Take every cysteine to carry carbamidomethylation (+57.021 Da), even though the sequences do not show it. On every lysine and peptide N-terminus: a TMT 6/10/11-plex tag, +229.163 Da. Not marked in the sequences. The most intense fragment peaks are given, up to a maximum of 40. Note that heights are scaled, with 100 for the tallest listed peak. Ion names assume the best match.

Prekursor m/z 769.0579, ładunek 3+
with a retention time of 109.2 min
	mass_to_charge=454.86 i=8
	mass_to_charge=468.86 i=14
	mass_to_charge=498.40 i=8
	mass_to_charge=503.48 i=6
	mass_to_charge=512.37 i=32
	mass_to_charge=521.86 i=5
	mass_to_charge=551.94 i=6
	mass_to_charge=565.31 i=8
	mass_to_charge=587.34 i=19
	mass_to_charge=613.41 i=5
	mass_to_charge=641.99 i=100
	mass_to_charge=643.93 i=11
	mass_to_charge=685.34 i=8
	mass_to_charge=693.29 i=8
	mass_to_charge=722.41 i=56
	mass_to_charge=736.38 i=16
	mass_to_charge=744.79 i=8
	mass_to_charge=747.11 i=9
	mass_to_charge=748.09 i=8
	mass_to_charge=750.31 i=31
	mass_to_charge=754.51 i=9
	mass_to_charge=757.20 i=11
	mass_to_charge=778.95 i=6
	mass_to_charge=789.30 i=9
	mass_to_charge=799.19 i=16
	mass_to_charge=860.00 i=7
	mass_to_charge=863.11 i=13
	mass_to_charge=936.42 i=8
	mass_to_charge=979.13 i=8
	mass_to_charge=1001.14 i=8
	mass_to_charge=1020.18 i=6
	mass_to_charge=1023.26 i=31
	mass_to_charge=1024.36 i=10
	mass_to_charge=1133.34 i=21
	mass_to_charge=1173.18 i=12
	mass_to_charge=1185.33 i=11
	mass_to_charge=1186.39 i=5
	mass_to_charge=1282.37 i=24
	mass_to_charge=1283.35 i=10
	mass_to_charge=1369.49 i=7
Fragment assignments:
- y6, 789.30
- y10, 1185.33
- y11, 1282.37
- y11++, 641.99
- y12, 1369.49
- y12++, 685.34
- b6, 799.19
- b7, 936.42
- b7++, 468.86
- b8, 1023.26
- b8++, 512.37
- y13-H2O++, 744.79
- b11-H2O++, 643.93
- b8 M+1, 1024.36
- y10 M+1, 1186.39
- y11 M+1, 1283.35
Suggested sequence: TPAGGWHSPPSPDMQELLR, 90%
Modified residues: only the fixed ones
Elemental formula: C99[13C]4H158N27[15N]O30S
Calculated mass: 2304.1524 Da
Mass error: -0.2 ppm
Intensity explained: 51%
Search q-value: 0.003
Protein: WD repeat-containing protein 81 (WDR81, Q562E7)
Organism: Homo sapiens
Precursor neutral mass: 2304.152 Da

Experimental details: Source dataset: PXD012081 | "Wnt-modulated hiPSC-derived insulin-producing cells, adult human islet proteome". The origin of the sample is Homo sapiens. Conditions of this sample: run type: fraction series; material: hiPSC-derived pancreatic endocrine cells and adult pancreatic islets (mixed in TMT pool); extract: basic pH reversed-phase peptide fraction. The peptides result from digestion with trypsin. Spectra were acquired by CID fragmentation; the instrument was Orbitrap Fusion. Fragments were measured at unit resolution, so match them within 0.5 m/z.